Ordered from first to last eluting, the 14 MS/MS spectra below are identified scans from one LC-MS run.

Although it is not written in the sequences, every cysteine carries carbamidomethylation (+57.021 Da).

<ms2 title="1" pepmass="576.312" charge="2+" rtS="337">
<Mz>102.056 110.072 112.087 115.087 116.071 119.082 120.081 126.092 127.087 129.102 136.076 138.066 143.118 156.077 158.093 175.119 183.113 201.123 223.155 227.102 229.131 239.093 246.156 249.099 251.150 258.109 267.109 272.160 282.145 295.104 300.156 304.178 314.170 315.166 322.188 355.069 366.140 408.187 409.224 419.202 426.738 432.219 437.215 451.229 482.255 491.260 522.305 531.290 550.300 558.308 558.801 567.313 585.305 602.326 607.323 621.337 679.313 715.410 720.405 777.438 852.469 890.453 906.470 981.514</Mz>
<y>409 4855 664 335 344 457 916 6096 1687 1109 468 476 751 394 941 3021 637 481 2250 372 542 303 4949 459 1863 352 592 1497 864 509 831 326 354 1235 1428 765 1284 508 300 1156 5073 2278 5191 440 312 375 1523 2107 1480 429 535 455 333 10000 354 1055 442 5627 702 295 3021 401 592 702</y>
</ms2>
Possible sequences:
* K[+42.0106]EHIAVGEAR, probability 0.99
Ion assignments: y(6) at 602.33; immonium K(ac)-17 at 126.09; y(7) at 715.41; b(3) at 437.22; y(8)^2 at 426.74; y(2) at 246.16; immonium H at 110.07; y(1) at 175.12; y(8) at 852.47; y(4) at 432.22; internal HI-28 at 223.16; y(5) at 531.29; internal HI at 251.15; a(4) at 522.31; a(2) at 272.16; b(4) at 550.30; internal HIA at 322.19; b(3)-18 at 419.20; b(5) at 621.34; y(1)-17 at 158.09; b(2)-18 at 282.15; b(2) at 300.16; a(1) at 143.12; b(6) at 720.41; y(9) at 981.51; immonium R-17 at 112.09; b(8) at 906.47; internal EH at 267.11; y(2)-17 at 229.13; internal EH-18 at 249.10; p-18^2 at 567.31; internal EHIA at 451.23; immonium E at 102.06; y(9)^2 at 491.26; internal GEA at 258.11; y(6)-17 at 585.31; y(9)-18^2 at 482.26; a(3) at 409.22

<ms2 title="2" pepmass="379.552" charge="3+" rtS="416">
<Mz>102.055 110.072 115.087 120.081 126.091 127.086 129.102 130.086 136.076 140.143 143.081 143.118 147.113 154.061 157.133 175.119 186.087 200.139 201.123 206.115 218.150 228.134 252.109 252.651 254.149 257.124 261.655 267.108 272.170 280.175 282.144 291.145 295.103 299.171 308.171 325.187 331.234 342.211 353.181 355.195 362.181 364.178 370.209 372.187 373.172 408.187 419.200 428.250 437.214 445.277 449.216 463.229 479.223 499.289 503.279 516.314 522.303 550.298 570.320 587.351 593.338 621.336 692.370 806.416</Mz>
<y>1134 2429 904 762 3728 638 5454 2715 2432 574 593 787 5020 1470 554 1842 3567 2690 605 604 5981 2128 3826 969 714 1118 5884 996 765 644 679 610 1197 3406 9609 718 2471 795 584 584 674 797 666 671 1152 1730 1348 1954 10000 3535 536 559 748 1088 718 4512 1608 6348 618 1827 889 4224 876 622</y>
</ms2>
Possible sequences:
* K[+42.0106]HELAANLAK, probability 0.99
Ion assignments: b(3) at 437.21; b(2) at 308.17; b(4) at 550.30; y(2) at 218.15; y(1)-18 at 129.10; y(1) at 147.11; y(5) at 516.31; b(5) at 621.34; immonium K(ac)-17 at 126.09; internal AN at 186.09; y(4) at 445.28; internal ANL at 299.17; y(1)-17 at 130.09; y(2)-18 at 200.14; y(3) at 331.23; immonium H at 110.07; internal NL at 228.13; y(4)-17 at 428.25; y(6) at 587.35; a(4) at 522.30; b(3)-18 at 419.20; immonium E at 102.06; internal AAN at 257.12; y(5)-17 at 499.29; internal HE at 267.11; internal AA-28 at 115.09; a(5) at 593.34; b(6) at 692.37; y(7)-17^2 at 342.21; a(1) at 143.12; internal LAAN at 370.21; a(2) at 280.18; b(7) at 806.42; y(6)-17 at 570.32; b(2)-17 at 291.15; y(2)-17 at 201.12; internal AA at 143.08

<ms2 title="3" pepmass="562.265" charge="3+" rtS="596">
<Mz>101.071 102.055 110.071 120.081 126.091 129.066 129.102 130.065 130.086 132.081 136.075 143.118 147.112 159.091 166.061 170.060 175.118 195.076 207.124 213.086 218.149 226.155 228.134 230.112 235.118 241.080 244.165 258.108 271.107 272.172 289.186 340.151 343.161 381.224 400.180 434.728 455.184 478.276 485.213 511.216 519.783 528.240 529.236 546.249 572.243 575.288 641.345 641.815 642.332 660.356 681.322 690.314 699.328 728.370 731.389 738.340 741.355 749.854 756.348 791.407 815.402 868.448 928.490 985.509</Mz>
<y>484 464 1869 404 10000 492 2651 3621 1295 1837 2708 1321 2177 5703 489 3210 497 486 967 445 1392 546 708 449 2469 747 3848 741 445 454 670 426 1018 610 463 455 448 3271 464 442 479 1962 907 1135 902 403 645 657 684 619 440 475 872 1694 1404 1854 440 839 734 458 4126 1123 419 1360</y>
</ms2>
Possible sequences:
* WTDDEK[+42.0106]HAEELAAK, probability 0.99
Ion assignments: immonium K(ac)-17 at 126.09; immonium W at 159.09; y(1)-18 at 129.10; y(1) at 147.11; immonium H at 110.07; y(7) at 731.39; y(2) at 218.15; immonium K(ac) at 143.12; y(1)-17 at 130.09; y(8) at 868.45; y(12)^2 at 699.33; y(13)^2 at 749.85; y(3) at 289.19; y(11)^2 at 641.82; y(6) at 660.36; y(9)^2 at 519.78; immonium E at 102.06; y(8)^2 at 434.73

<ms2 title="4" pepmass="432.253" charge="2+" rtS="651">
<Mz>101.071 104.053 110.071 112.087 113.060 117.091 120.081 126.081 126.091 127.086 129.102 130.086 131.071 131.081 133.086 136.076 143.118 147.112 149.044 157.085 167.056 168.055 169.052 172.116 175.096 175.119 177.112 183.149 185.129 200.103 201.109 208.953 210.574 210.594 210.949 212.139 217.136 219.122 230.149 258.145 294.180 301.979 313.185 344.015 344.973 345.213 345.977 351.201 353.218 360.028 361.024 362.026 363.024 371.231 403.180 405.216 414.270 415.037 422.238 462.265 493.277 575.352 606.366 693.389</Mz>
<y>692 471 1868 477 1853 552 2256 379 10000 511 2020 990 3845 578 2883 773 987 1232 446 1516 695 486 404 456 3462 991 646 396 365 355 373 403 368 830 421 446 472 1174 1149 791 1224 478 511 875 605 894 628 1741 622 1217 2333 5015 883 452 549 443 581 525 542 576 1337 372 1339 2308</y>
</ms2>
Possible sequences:
* K[+42.0106]SIAQFK, probability 0.99
Ion assignments: immonium K(ac)-17 at 126.09; y(6) at 693.39; immonium F at 120.08; y(1)-18 at 129.10; y(5) at 606.37; y(4) at 493.28; y(1) at 147.11; y(2) at 294.18; a(2) at 230.15; y(1)-17 at 130.09; a(1) at 143.12; b(2) at 258.15; immonium Q at 101.07; b(3)-18 at 353.22; y(3) at 422.24; internal IAQ at 313.19; b(3) at 371.23; y(3)-17 at 405.22

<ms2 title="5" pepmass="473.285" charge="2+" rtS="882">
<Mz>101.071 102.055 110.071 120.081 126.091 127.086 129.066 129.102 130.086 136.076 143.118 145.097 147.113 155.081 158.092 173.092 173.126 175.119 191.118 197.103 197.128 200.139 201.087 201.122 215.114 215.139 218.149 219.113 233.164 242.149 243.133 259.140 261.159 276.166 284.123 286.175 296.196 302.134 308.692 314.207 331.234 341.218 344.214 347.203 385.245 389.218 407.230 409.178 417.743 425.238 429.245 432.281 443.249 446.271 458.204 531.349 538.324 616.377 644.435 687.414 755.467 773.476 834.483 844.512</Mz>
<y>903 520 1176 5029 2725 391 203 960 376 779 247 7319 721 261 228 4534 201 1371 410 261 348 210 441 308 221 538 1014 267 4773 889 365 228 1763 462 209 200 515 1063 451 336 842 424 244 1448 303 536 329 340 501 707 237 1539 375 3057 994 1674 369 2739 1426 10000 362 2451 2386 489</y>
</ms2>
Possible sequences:
* TAEIVTLAK, probability 0.99
Ion assignments: a(2) at 145.10; b(2) at 173.09; y(7) at 773.48; y(5) at 531.35; y(4) at 432.28; y(6) at 644.44; b(3) at 302.13; y(2) at 218.15; y(1)-18 at 129.10; y(3) at 331.23; y(1) at 147.11; immonium E at 102.06; y(8) at 844.51; y(1)-17 at 130.09; internal EIVT at 443.25; y(7)-18 at 755.47; y(3)-17 at 314.21; y(2)-17 at 201.12; internal VTLA at 385.25; b(2)-18 at 155.08; y(2)-18 at 200.14; b(3)-18 at 284.12; internal TLA at 286.18

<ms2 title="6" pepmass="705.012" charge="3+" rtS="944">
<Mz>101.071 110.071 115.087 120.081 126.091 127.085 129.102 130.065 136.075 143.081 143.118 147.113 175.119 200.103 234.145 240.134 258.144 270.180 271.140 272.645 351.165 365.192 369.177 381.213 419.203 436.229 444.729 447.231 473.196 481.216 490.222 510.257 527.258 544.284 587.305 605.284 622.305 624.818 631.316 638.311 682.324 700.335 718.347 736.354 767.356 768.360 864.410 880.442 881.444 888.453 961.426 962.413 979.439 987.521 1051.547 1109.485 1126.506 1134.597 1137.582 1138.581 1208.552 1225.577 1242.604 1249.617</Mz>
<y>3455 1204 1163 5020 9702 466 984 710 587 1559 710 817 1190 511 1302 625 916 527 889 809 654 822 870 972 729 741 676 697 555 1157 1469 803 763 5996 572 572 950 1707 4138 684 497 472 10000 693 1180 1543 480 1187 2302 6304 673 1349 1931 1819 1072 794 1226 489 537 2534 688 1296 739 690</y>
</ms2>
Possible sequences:
* QVHAWNQDFVK[+42.0106]SSPSGQR, probability 0.99
Ion assignments: y(7) at 718.35; immonium K(ac)-17 at 126.09; y(8) at 888.45; y(5) at 544.28; immonium F at 120.08; y(6) at 631.32; a(1) at 101.07; b(8) at 979.44; y(9) at 987.52; b(8)^2 at 490.22; b(8)-17 at 962.41; b(10) at 1225.58; b(9) at 1126.51; immonium H at 110.07; y(1) at 175.12; b(8)-18^2 at 481.22; b(5) at 622.31; internal K[+42.0106]S at 258.14; b(3) at 365.19; y(5)^2 at 272.65; b(9)-17 at 1109.49; y(5)-17 at 527.26; b(4) at 436.23; b(4)-17 at 419.20; immonium K(ac) at 143.12; y(4) at 447.23; b(6) at 736.35; y(11) at 1249.62; b(10)-17 at 1208.55; y(8)^2 at 444.73; b(8)-18 at 961.43; y(7)-17^2 at 351.17; internal K[+42.0106]S-18 at 240.13; b(5)-17 at 605.28; internal VK[+42.0106] at 270.18; y(10) at 1134.60; b(7) at 864.41; y(7)-18 at 700.34

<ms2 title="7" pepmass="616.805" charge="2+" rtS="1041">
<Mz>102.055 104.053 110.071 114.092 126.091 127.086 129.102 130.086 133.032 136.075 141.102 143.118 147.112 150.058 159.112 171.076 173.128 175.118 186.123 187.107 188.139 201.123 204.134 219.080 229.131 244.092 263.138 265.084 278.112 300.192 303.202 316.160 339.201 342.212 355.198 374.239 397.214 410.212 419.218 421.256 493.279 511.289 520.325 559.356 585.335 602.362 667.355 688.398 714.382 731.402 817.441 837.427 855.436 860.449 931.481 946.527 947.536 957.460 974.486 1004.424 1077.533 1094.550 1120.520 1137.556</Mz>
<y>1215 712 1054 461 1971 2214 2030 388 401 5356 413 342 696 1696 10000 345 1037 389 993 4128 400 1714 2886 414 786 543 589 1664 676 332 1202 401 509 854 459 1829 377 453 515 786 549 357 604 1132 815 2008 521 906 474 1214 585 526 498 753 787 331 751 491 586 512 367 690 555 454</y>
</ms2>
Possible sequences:
* IK[+42.0106]HVM[+15.9949]TSLDM, probability 0.90
Ion assignments: immonium K(ac)-17 at 126.09; y(1) at 150.06; y(2) at 265.08; immonium H at 110.07; b(3) at 421.26; immonium M at 104.05; b(4) at 520.33; b(7)-18 at 837.43; b(5) at 667.36; b(7)-18^2 at 419.22; b(7) at 855.44; immonium K(ac) at 143.12

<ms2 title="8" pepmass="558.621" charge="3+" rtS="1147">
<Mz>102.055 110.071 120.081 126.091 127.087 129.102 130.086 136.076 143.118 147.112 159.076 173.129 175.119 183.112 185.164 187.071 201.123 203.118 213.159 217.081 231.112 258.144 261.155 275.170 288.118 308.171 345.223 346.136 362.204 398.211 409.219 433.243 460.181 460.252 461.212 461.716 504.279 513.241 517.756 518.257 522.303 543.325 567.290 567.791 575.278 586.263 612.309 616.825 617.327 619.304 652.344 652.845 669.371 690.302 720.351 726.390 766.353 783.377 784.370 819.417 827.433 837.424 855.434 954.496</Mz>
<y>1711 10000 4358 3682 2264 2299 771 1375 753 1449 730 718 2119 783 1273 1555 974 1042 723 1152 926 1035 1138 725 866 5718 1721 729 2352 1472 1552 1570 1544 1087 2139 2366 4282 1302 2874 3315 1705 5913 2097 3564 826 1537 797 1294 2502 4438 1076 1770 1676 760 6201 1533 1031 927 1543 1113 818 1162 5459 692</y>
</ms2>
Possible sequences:
* K[+42.0106]HTIFGEVTDAASQK, probability 0.99
Ion assignments: immonium H at 110.07; y(7) at 720.35; b(2) at 308.17; b(7) at 855.43; y(6) at 619.30; immonium F at 120.08; y(5) at 504.28; immonium K(ac)-17 at 126.09; y(3) at 362.20; y(1)-18 at 129.10; immonium E at 102.06; b(4) at 522.30; b(5) at 669.37; y(4) at 433.24; internal GE at 187.07; b(3) at 409.22; b(6) at 726.39; y(1) at 147.11; b(7)-18 at 837.42; internal TD at 217.08; y(8) at 819.42; b(5)-17 at 652.34; y(2)-17 at 258.14; internal VT at 201.12; internal TDA at 288.12; b(11)-18^2 at 612.31; internal VT-18 at 183.11; y(1)-17 at 130.09; a(1) at 143.12; internal AS at 159.08; y(2) at 275.17; internal VT-28 at 173.13; b(8) at 954.50

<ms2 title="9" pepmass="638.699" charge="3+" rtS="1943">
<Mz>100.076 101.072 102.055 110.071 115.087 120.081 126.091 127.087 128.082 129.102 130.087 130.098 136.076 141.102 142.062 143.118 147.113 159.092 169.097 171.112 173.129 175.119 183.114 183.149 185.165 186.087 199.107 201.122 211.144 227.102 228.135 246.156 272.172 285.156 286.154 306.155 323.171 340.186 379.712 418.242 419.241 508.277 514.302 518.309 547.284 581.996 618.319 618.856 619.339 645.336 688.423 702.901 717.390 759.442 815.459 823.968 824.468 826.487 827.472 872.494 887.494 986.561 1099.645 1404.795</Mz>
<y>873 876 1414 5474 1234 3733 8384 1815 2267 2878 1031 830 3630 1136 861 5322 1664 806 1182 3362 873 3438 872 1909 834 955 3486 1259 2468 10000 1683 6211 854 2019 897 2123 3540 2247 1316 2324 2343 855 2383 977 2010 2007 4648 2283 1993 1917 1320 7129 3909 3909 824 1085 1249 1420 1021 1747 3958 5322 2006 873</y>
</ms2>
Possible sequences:
* VAPEIPAHIVK[+42.0106]VAESGVR, probability 0.99
Ion assignments: immonium K(ac)-17 at 126.09; y(13)^2 at 702.90; immonium H at 110.07; a(2) at 143.12; y(9) at 986.56; y(6) at 618.32; y(8) at 887.49; y(7) at 717.39; y(14)^2 at 759.44; y(1) at 175.12; b(2) at 171.11; b(10)^2 at 514.30; internal IPAH at 419.24; y(4) at 418.24; y(11)^2 at 618.86; internal PEI at 340.19; internal PAH at 306.16; y(5) at 547.28; y(16)^3 at 582.00; y(10) at 1099.65; internal PEIPAH at 645.34; y(16)^2 at 872.49; immonium E at 102.06; y(15)^2 13C at 824.47; y(15)^2 at 823.97; internal PAHIV at 518.31; y(13) at 1404.80; internal PEIPA at 508.28; y(15)-17^2 at 815.46

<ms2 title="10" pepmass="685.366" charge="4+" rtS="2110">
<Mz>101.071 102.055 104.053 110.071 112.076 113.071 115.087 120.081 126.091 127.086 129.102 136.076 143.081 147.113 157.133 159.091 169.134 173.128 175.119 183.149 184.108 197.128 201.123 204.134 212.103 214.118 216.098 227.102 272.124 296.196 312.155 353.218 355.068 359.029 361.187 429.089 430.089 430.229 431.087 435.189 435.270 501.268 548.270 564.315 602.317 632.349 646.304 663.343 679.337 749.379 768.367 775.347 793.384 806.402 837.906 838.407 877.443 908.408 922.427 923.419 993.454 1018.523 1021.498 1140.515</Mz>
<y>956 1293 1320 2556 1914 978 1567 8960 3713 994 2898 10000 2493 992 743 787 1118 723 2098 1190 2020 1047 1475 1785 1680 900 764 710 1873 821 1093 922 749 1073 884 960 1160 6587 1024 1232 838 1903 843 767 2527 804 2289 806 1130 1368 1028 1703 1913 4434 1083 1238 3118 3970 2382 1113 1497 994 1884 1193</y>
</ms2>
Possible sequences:
* AAEYISK[+42.0106]NVTKPVVGYVAGFTAPEGK, probability 0.90
* AAEYISKNVTK[+42.0106]PVVGYVAGFTAPEGK, probability 0.05
Ion assignments under the best match: immonium Y at 136.08; immonium F at 120.08; y(4) at 430.23; y(8) at 806.40; immonium K(ac)-17 at 126.09; y(9) at 877.44; y(1)-18 at 129.10; y(6) at 602.32; b(2) at 143.08; y(5) at 501.27; b(3) at 272.12; y(2) at 204.13; a(2) at 115.09; internal IS at 201.12; y(7) at 749.38; immonium E at 102.06; b(4) at 435.19; internal PV-28 at 169.13; internal PV at 197.13; b(9) at 1018.52; y(1) at 147.11; internal PVVG at 353.22; internal NV at 214.12; b(5) at 548.27; internal PVV at 296.20; internal IS-28 at 173.13; internal PE at 227.10

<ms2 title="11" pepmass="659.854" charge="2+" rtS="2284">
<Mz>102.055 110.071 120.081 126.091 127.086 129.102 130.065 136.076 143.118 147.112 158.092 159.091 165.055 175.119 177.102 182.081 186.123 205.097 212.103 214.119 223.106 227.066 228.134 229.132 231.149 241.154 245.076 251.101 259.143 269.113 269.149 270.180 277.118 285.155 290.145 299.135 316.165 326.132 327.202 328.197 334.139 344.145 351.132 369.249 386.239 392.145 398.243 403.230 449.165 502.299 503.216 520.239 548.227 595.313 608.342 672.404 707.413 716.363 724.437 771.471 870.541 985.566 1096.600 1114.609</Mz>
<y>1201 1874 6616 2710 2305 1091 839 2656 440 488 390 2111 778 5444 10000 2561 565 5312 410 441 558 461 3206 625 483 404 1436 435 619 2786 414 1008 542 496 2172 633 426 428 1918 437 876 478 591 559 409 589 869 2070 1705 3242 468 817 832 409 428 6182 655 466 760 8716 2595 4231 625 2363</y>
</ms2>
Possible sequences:
* GFEDVVK[+42.0106]VLDR, probability 0.99
Ion assignments: a(2) at 177.10; y(6) at 771.47; immonium F at 120.08; y(5) at 672.40; y(1) at 175.12; b(2) at 205.10; y(8) at 985.57; y(4) at 502.30; immonium K(ac)-17 at 126.09; y(7) at 870.54; y(9) at 1114.61; y(2) at 290.15; y(3) at 403.23; b(4) at 449.17; internal ED at 245.08; immonium E at 102.06; internal VK[+42.0106] at 270.18; b(3) at 334.14; y(9)-18 at 1096.60; internal FED at 392.15; internal VVK[+42.0106] at 369.25; internal FE at 277.12; internal EDV at 344.15; internal ED-18 at 227.07; immonium K(ac) at 143.12; internal EDV-18 at 326.13; y(6)^2 at 386.24; y(1)-17 at 158.09

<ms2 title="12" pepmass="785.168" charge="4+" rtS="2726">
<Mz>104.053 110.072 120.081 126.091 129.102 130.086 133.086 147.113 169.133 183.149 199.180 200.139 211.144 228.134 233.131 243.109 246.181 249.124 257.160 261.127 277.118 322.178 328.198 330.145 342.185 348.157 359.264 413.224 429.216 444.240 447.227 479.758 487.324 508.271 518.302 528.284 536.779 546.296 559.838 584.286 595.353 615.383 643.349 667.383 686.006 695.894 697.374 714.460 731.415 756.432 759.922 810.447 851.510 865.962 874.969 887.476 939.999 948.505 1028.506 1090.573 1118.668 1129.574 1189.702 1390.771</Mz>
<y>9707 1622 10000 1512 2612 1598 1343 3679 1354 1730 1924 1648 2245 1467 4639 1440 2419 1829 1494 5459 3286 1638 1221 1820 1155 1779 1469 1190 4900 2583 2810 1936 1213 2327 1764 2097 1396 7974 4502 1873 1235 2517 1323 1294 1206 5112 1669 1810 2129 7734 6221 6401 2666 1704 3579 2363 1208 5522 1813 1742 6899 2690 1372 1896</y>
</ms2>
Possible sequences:
* M[+15.9949]LSVVPLMAGGGLFETGAGGSAPK[+42.0106]HVQQLVK, probability 0.99
Ion assignments: immonium F at 120.08; immonium M at 104.05; b(5) at 546.30; b(7) at 756.43; y(9) at 1118.67; y(16)^2 at 810.45; y(15)^2 at 759.92; y(18)^2 at 948.51; b(2) at 261.13; y(13)^2 at 695.89; b(4)-18 at 429.22; a(2) at 233.13; y(9)^2 at 559.84; y(1) at 147.11; y(17)^2 at 874.97; internal FE at 277.12; b(4) at 447.23; b(12) at 1129.57; y(7) at 851.51; y(1)-18 at 129.10; y(5) at 615.38; y(2) at 246.18; b(8) at 887.48; internal PL at 211.14; y(14)^2 at 731.42; b(5)-18 at 528.28; y(13) at 1390.77; internal FE-28 at 249.12; b(3)-18 at 330.15; b(3) at 348.16; a(5) at 518.30; y(22)^2 at 1090.57; internal PL-28 at 183.15; y(17)-18^2 at 865.96; internal VQ-28 at 200.14; immonium H at 110.07; y(1)-17 at 130.09; immonium K(ac)-17 at 126.09; y(3) at 359.26; internal VQ at 228.13; internal AGGG at 243.11; y(10) at 1189.70; b(6) at 643.35; y(12)^2 at 667.38; y(10)^2 at 595.35; y(4) at 487.32; internal PLMA at 413.22; internal PLM at 342.19

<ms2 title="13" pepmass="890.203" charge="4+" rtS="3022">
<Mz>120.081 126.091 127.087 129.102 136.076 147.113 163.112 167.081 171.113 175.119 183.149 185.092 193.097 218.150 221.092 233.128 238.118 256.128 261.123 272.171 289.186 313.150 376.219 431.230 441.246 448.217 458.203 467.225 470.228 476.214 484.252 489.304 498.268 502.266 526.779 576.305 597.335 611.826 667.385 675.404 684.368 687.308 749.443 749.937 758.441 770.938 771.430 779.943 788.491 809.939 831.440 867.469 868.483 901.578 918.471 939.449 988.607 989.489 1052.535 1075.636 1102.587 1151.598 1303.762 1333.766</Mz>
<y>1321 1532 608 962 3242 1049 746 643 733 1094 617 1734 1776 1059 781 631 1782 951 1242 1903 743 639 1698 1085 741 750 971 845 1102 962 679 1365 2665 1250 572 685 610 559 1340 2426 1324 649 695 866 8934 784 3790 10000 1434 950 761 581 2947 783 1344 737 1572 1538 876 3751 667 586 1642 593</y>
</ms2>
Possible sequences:
* AHPAMFNK[+42.0106]IVAEYYGAPTPINQLASFSVPEPR, probability 0.90
Ion assignments: immonium Y at 136.08; y(4) at 498.27; y(2) at 272.17; immonium K(ac)-17 at 126.09; y(8) at 918.47; y(6) at 684.37; immonium F at 120.08; b(8)^2 at 470.23; y(1) at 175.12; internal FSVP at 431.23; b(9) at 1052.54; y(7) at 831.44; b(8) at 939.45; b(10)^2 at 576.31; y(10) at 1102.59; y(5) at 597.34; b(10) at 1151.60; b(11)^2 at 611.83

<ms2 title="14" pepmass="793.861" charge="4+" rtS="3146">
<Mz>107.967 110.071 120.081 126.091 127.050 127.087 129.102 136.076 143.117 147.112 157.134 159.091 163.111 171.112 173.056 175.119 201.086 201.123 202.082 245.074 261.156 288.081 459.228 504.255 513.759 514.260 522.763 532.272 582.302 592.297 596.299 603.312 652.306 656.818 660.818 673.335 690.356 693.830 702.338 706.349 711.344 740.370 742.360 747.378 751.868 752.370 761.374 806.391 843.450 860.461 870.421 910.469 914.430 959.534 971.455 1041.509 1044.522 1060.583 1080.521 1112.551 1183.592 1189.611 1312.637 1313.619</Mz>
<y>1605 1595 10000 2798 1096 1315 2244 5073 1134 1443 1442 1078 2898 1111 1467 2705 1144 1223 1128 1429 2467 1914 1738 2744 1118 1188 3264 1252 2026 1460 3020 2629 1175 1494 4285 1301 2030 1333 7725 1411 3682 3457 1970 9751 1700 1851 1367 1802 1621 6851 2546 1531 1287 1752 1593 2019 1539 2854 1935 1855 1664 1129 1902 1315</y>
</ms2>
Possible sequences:
* GDDESYYAIFANSGAEAVEAAMK[+42.0106]HAELDR, probability 0.99
Ion assignments: immonium F at 120.08; immonium Y at 136.08; y(6) at 740.37; immonium K(ac)-17 at 126.09; y(1) at 175.12; y(5) at 603.31; y(16)^2 at 870.42; y(8) at 1041.51; b(3) at 288.08; y(11) at 1312.64; y(9) at 1112.55; y(14)^2 at 806.39; y(10) at 1183.59; immonium H at 110.07; y(7) at 910.47; y(11)^2 at 656.82; b(2) at 173.06; y(10)^2 at 592.30; y(12)^2 at 706.35; y(4) at 532.27; y(4)-18 at 514.26; immonium K(ac) at 143.12

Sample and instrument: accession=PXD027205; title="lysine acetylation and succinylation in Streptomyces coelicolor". Sample origin: Streptomyces coelicolor. Proteins were proteolysed with trypsin. Which instrument and fragmentation? Q Exactive HF-X and HCD.